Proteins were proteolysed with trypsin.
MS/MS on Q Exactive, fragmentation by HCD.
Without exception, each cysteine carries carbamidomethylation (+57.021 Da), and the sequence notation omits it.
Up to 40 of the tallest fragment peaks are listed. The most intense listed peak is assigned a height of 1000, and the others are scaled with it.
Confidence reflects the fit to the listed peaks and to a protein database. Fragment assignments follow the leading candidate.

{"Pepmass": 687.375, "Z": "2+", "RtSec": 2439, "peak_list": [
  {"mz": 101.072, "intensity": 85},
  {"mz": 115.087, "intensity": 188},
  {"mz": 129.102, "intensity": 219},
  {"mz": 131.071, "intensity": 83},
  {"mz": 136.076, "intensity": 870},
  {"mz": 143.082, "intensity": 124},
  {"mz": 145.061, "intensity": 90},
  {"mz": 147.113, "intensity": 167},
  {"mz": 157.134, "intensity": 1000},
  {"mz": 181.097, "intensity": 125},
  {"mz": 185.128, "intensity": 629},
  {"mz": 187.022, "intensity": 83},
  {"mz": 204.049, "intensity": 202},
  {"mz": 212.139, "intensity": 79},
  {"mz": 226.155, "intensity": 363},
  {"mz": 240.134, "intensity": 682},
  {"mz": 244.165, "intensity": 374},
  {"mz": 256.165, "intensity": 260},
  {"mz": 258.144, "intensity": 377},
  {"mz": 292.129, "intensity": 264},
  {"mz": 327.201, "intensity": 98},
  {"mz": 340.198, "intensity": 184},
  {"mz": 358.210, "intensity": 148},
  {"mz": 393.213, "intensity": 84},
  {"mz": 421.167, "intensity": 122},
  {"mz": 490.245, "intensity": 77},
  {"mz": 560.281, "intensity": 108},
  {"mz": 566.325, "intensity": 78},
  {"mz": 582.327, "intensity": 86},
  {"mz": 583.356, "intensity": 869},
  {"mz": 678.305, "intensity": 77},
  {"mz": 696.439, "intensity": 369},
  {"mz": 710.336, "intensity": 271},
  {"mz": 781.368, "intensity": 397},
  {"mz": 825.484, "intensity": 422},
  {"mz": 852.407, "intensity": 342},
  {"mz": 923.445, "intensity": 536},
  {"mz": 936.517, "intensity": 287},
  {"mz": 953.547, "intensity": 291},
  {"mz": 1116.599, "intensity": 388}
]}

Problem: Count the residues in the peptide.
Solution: It has 12 residues.

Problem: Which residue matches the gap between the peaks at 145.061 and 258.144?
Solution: The spacing comes out at 113.083. That corresponds to leucine or isoleucine (L/I), residue mass 113.084.

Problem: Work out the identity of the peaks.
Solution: y1 +K 147.113 | y2 +P 244.165 | y3 +N 358.210 | y5 +PK 583.356 | y6 +L 696.439 | y7 +E 825.484 | y8 +Q 953.547 | y9 +Y 1116.599 | b2 +GS 145.061 | b3 +I 258.144 | b6 +YQE 678.305 | y1-H2O 129.102 | y2-H2O 226.155 | y3-H2O 340.198 | y5-NH3 566.325 | y8-NH3 936.517 | b3-H2O 240.134 | YQ internal 292.129 | immonium Q 101.072 | immonium Y 136.076

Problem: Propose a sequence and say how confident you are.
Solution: GSIYQELPKNPK
How sure: 99%